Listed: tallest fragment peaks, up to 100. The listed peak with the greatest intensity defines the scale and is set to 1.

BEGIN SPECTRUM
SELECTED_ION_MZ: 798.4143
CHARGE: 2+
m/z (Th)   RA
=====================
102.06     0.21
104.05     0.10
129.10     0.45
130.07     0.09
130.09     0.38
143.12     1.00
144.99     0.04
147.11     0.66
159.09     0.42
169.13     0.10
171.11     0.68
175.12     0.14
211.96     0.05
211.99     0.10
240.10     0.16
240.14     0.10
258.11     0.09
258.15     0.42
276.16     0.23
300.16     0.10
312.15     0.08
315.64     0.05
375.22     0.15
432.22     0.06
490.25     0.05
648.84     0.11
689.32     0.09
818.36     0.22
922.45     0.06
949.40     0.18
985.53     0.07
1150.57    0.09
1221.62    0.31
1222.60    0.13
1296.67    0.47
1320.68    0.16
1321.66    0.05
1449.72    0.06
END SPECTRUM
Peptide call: GIEPVDRPEIDVEK
Match confidence: 99%
Calculated monoisotopic mass: 1594.8203 Da
Matched intensity: 71%
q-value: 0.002
Protein: Trigger factor (tig, P80698)
Organism: Bacillus subtilis
Residues the ladder does not order: G1-I2, P4-D6, R7-I10
Peaks accounted for: 147.11 [y1] | 276.16 [y2] | 375.22 [y3] | 490.25 [y4] | 985.53 [y8] | 1296.67 [y11] | 648.84 [y11++] | 171.11 [b2] | 300.16 [b3] | 1221.62 [b11] | 1320.68 [b12] | 1449.72 [b13] | 129.10 [y1-H2O] | 130.09 [y1-NH3] | 258.15 [y2-H2O] | 143.12 [a2] | 312.15 [internal PVD] | 102.06 [imm. E]

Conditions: The sample was sourced from Bacillus subtilis subsp. subtilis str. 168. Digestion of the proteins employed trypsin. The spectra were recorded on Q Exactive.